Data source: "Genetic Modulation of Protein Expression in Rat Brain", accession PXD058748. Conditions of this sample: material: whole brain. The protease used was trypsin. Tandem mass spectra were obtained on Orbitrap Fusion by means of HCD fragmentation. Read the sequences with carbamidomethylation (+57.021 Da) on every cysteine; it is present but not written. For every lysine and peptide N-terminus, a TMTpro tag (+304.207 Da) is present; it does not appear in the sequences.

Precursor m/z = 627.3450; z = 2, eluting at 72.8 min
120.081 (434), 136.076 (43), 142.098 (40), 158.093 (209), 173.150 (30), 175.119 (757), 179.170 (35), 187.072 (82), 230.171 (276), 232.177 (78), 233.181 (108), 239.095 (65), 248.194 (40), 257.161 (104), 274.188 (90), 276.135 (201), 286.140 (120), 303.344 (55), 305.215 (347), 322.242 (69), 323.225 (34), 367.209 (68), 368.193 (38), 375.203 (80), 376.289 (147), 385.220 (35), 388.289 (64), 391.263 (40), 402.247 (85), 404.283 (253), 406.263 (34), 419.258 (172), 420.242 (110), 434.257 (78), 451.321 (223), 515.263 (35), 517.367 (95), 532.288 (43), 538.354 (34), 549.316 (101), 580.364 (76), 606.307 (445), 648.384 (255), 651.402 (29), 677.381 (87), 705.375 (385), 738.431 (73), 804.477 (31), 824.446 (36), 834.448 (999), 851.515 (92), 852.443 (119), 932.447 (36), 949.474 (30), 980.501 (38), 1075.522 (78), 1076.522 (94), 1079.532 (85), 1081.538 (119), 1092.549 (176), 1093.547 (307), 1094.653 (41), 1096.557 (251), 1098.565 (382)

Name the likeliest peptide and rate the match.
{"DGEVFQVR": "99%"}

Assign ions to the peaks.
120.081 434 immonium F
136.076 43 ?
142.098 40 ?
158.093 209 y1-NH3
173.150 30 ?
175.119 757 y1
179.170 35 ?
187.072 82 internal-GE
230.171 276 ?
232.177 78 ?
233.181 108 ?
239.095 65 ?
248.194 40 ?
257.161 104 y2-NH3
274.188 90 y2
276.135 201 internal-FQ
286.140 120 internal-GEV
303.344 55 ?
305.215 347 tag ion
322.242 69 ?
323.225 34 ?
367.209 68 ?
368.193 38 ?
375.203 80 internal-VFQ
376.289 147 ?
385.220 35 y3-NH3
388.289 64 ?
391.263 40 ?
402.247 85 y3
404.283 253 ?
406.263 34 ?
419.258 172 ?
420.242 110 b1
434.257 78 ?
451.321 223 ?
515.263 35 ?
517.367 95 ?
532.288 43 y4-NH3
538.354 34 ?
549.316 101 y4
580.364 76 ?
606.307 445 b3
648.384 255 y5
651.402 29 ?
677.381 87 a4
705.375 385 b4
738.431 73 ?
804.477 31 ?
824.446 36 a5
834.448 999 y7
851.515 92 ?
852.443 119 b5
932.447 36 ?
949.474 30 ?
980.501 38 b6
1075.522 78 ?
1076.522 94 ?
1079.532 85 ?
1081.538 119 ?
1092.549 176 ?
1093.547 307 ?
1094.653 41 ?
1096.557 251 ?
1098.565 382 ?

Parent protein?
Neuralized-like protein 4 (Neurl4, D4A198), residues 564 to 571.

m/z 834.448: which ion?
Ion: y7. m/z: 834.448. Corresponds to the last 7 residues (GEVFQVR), charge 1+.